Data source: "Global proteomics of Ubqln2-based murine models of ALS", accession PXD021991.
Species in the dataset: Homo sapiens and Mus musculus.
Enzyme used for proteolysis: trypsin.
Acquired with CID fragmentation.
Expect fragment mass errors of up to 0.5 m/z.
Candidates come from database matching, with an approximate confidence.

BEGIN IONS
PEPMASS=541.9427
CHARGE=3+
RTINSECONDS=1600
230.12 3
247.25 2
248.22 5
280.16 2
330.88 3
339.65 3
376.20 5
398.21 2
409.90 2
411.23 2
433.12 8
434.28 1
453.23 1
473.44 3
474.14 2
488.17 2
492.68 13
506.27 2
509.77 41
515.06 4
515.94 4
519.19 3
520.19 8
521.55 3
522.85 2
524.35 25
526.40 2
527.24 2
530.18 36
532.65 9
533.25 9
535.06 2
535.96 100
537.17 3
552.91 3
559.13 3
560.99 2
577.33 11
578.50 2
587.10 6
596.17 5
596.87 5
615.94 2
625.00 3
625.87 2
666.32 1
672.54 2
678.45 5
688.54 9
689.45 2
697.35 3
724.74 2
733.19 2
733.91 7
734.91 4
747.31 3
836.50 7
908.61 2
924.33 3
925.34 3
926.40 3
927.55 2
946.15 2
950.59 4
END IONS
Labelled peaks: 376.20: y1; 433.12: y2; 520.19: y3; 577.33: y4; 519.19: y8(2+); 747.31: b6; 946.15: b8; 524.35: b9(2+); 596.17: b11(2+); 535.96: parent-H2O(3+); 434.28: y2 M+1; 578.50: y4 M+1
Possible peptides:
#1 RDLMAC(+57.02)AQTGSGK(+229.16) (confidence 0.99)
PTMs: carbamidomethylation on C6 and a TMT 6/10/11-plex tag on K13
Elemental formula: C62[13C]4H115N20[15N]O22S2
Monoisotopic mass: 1622.8072 Da
Error: -0.5 ppm
Explained intensity: 41%
Bond coverage: 7 of 12
Neutral mass: 1622.806 Da
Stretches of unproven order: R1-A5, A7-Q8